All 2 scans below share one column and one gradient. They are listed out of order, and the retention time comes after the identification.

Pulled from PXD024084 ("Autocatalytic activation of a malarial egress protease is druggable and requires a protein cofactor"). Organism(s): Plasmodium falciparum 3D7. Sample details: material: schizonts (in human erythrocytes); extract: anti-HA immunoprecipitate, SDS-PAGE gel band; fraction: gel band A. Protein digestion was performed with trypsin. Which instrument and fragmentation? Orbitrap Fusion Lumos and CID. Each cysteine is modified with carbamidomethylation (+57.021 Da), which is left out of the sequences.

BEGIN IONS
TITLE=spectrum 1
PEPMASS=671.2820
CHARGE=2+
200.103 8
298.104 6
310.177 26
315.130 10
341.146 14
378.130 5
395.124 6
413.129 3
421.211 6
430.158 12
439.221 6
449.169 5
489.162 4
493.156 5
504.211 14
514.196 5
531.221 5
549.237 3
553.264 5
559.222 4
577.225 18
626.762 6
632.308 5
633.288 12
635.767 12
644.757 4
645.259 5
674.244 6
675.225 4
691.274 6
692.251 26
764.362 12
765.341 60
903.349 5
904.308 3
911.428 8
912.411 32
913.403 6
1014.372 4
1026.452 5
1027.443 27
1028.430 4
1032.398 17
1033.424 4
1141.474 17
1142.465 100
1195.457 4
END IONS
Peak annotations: y9 (1142.465) | y6 (765.341) | y7 (912.411) | y8 (1027.443) | y2 (310.177) | b6 (692.251) | b5 (577.225) | b9 (1032.398) | internal PNEY (504.211) | internal PNE (341.146) | y10++ (635.767) | y5-NH3 (633.288) | b4 (430.158) | b3 (315.130) | b2 (200.103) | y3-H2O (421.211) | y10-H2O++ (626.762) | b6-H2O (674.244) | y3 (439.221) | b3-NH3 (298.104) | internal DDFN[Deamidated] (493.156) | internal DDF (378.130) | b8 (903.349) | y4 (553.264) | y5-H2O (632.308) | b10 (1195.457) | b9-H2O (1014.372) | b6-NH3 (675.225) | b5-H2O (559.222) | b4-NH3 (413.129)
Hits:
1. AQDDFN[Deamidated]PNEYK | strong, 95%
Retention time: 40.0 min

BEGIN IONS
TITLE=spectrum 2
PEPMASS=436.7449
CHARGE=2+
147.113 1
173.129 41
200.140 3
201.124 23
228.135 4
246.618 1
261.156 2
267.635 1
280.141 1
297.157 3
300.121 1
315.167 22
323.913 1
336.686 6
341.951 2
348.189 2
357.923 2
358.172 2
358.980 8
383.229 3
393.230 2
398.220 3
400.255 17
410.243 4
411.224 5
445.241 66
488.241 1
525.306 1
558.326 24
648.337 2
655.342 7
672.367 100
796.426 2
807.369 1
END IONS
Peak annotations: y6 (672.367) | y4 (445.241) | a2 (173.129) | y5 (558.326) | b2 (201.124) | b3 (315.167) | y6-NH3 (655.342) | y6++ (336.686) | b4-NH3 (411.224) | b4-H2O (410.243) | internal LN (228.135) | internal LN-CO (200.140) | b3-H2O (297.157) | y7++ (393.230) | y3 (348.189) | y2 (261.156) | b5 (525.306) | y1 (147.113)
Hits:
1. SLNLPSNK | very strong, 99%
Retention time: 27.9 min